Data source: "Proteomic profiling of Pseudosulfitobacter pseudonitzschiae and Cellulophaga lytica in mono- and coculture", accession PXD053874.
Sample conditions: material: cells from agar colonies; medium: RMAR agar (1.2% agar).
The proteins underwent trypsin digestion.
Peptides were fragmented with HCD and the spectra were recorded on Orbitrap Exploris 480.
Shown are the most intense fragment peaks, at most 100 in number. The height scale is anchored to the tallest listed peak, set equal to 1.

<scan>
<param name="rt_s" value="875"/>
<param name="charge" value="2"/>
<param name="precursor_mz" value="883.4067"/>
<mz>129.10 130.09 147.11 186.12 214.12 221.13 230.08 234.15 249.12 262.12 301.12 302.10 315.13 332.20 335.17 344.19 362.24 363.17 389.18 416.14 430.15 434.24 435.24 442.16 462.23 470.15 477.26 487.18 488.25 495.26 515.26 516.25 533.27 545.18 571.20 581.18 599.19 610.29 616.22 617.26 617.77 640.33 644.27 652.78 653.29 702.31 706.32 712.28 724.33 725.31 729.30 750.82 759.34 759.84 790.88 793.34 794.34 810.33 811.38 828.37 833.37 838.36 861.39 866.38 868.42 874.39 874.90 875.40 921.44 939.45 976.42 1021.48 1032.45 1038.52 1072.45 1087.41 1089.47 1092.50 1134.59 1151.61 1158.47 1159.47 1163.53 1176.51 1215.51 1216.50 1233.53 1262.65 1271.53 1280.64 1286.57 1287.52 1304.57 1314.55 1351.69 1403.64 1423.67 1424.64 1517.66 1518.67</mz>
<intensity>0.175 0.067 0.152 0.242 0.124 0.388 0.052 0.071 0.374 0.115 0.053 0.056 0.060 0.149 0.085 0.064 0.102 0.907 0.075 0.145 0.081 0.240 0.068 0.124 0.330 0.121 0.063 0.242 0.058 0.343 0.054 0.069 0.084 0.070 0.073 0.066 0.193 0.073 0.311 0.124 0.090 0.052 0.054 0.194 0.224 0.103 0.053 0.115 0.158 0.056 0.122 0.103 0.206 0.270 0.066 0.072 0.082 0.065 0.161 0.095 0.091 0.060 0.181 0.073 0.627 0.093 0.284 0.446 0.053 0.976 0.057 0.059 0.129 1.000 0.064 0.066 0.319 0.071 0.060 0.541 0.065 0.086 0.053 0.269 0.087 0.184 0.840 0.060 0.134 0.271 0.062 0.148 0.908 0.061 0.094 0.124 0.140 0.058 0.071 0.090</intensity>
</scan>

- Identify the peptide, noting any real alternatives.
  #1 TFNVAGSGGNHNDYGQK, probability 90%

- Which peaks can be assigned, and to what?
  - y1-H2O, 129.10
- y1-NH3, 130.09
- y1, 147.11
- NV-CO internal, 186.12
- NV internal, 214.12
- a2, 221.13
- ND internal, 230.08
- b2, 249.12
- FN internal, 262.12
- y3, 332.20
- a3, 335.17
- b3, 363.17
- b4, 462.23
- y4, 495.26
- b5-H2O, 515.26
- b5-NH3, 516.25
- b5, 533.27
- y5, 610.29
- y12²⁺, 617.26
- y13-NH3²⁺, 644.27
- y13²⁺, 652.78
- y13²⁺ isotope, 653.29
- y14²⁺, 702.31
- y6-H2O, 706.32
- y6, 724.33
- y15-NH3²⁺, 750.82
- y15²⁺, 759.34
- y15²⁺ isotope, 759.84
- y7, 861.39
- p-H2O²⁺, 874.39
- y9, 1032.45
- y10-NH3, 1072.45
- y10, 1089.47
- y11-NH3, 1159.47
- y11, 1176.51
- y12-H2O, 1215.51
- y12-NH3, 1216.50
- y12, 1233.53
- b13, 1271.53
- y13-H2O, 1286.57
- y13-NH3, 1287.52
- y13, 1304.57
- y14, 1403.64
- y15, 1517.66
- y15 isotope, 1518.67
Apparently also in the isolation window: ADDNAEIVAGGNYDKSK (2+, m/z 883.91): y2 234.15, b3 302.10, y3 362.24, b4 416.14, y4 477.26, b5 487.18, b6 616.22, y5 640.33, b7 729.30, b8 828.37, y8 868.42, y9 939.45, y10 1038.52, y11 1151.61, y12 1280.64, y13 1351.69